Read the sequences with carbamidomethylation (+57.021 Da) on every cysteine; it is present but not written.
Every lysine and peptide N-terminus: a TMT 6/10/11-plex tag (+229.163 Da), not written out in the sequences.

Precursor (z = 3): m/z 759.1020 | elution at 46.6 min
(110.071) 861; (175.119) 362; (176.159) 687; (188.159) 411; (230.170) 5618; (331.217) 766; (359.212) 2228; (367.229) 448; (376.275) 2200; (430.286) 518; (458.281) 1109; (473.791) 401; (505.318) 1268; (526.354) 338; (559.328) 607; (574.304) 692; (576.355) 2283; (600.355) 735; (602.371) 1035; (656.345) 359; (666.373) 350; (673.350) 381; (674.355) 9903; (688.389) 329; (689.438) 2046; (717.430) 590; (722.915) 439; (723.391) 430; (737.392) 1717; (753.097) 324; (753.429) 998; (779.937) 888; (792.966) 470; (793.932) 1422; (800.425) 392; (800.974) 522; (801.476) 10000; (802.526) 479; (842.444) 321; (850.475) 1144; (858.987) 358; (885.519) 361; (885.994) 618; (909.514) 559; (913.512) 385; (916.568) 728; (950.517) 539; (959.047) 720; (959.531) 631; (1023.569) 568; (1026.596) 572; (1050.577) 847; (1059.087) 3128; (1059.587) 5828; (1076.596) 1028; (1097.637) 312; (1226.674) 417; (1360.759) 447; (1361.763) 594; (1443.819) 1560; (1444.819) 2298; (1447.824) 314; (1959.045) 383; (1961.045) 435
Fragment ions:
mz,ion
230.170,cleaved tag
331.217,a1
359.212,b1
376.275,y1
430.286,a2
458.281,b2
505.318,y2
526.354,int PAK
559.328,b3
576.355,y3
600.355,b7^2+
656.345,b4-18
674.355,b4
689.438,y4
717.430,y8^2+
737.392,b9^2+
753.097,precursor-18^3+
753.429,precursor-17^3+
792.966,y10-17^2+
793.932,b10^2+
800.425,int PAKCN
801.476,y10^2+
802.526,y5
842.444,b6
850.475,b11^2+
858.987,y11^2+
885.994,b12^2+
909.514,y12^2+
913.512,int PAKCNL
916.568,y6
950.517,b13^2+
959.047,y13^2+
1076.596,y7
Best match: EVTDPAKCNLLAEK
Probability correct: 0.99
Calculated monoisotopic mass: 2274.2862 Da
Error: -0.9 ppm
Matched intensity: 66%
Cleavages seen: 12 of 13
Residues the ladder does not order: P5-A6

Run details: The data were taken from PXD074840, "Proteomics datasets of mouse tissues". Sampled organism(s): Mus musculus. The proteins underwent trypsin digestion. MS2 spectra: HCD, acquired on Orbitrap Exploris 240.